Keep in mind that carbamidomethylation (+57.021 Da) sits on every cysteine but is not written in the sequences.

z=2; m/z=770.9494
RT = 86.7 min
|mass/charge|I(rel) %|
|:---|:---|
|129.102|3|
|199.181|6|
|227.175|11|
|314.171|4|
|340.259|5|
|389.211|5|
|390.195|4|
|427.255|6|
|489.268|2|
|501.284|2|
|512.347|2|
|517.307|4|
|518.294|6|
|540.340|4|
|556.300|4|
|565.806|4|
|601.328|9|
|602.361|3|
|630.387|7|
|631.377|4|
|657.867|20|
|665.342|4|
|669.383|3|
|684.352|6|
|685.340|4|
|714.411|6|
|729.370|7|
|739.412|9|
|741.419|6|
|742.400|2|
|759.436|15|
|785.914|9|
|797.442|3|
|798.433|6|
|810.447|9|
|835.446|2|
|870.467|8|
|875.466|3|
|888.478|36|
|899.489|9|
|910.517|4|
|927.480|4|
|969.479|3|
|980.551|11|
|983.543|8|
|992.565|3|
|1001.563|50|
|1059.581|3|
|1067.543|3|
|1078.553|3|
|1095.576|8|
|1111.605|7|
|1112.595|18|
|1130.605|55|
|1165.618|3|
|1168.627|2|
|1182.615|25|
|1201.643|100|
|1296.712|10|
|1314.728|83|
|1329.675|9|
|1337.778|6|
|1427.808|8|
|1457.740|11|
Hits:
- ILLAELEQLKGQ(deam)GK	0.70
- ILLAELEQ(deam)LKGQGK	0.20
The peaks do not settle the modification site.
Protein match: Vimentin (VIM, P08670)
Location: 130-143
Protein's organism: Homo sapiens
Observed mass: 1539.884 Da
Fragment annotation, assuming the first: 129.10 y(1)-H2O; 199.18 a(2); 227.18 b(2); 314.17 internal LAE; 340.26 b(3); 390.20 y(4); 427.26 internal LLAE; 501.28 y(9)++; 512.35 a(5); 518.29 y(5); 540.34 b(5); 565.81 y(10)++; 601.33 y(11)++; 631.38 y(6); 657.87 y(12)++; 669.38 b(12)++; 714.41 y(13)++; 759.44 y(7); 870.47 y(8)-H2O; 888.48 y(8); 910.52 b(8); 1001.56 y(9); 1112.60 y(10)-H2O; 1130.61 y(10); 1201.64 y(11); 1296.71 y(12)-H2O; 1314.73 y(12); 1337.78 b(12); 1427.81 y(13)

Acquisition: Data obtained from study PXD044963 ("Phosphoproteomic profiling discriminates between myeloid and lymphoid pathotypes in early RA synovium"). Sample: Homo sapiens. Frozen synovial tissue homogenised in 8 M urea with phosphatase inhibitors; 25 µg protein reduced, alkylated, trypsin digested; TiO2 phosphopeptide enrichment for phospho fraction; nanoLC (120 min gradient) on Q Exactive Plus, DDA top15, label-free. Digestion of the proteins employed trypsin.